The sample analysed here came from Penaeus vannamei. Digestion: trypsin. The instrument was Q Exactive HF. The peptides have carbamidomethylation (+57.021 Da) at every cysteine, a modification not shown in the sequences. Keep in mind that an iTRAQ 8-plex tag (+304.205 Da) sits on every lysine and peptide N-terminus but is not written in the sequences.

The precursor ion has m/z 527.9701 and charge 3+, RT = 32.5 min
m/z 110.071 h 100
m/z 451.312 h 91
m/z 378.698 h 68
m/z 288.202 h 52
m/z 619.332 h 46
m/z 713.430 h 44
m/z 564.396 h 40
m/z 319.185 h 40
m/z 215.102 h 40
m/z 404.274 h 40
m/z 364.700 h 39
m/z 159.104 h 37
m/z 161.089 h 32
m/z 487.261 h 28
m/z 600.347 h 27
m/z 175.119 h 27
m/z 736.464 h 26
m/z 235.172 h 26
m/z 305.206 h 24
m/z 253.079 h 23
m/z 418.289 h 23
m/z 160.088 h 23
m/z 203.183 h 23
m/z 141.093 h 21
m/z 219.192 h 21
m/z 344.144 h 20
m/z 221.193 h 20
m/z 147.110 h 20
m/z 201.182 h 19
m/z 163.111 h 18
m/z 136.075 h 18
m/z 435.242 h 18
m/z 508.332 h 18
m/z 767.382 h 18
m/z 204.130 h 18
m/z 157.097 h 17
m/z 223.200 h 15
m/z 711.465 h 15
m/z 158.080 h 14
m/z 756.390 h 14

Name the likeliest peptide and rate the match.
AN[+0.9840]GAHILIGTPGR
Probability correct: 0.95

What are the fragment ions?
110.071  imm. H
175.119  y1
378.698  b5(2+)
435.242  b6(2+)
487.261  y5
600.347  y6
619.332  b4
713.430  y7
756.390  b5

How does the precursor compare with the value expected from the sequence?
Error in ppm: -3.6 (calculated m/z 527.9720).

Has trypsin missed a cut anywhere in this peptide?
No site was missed.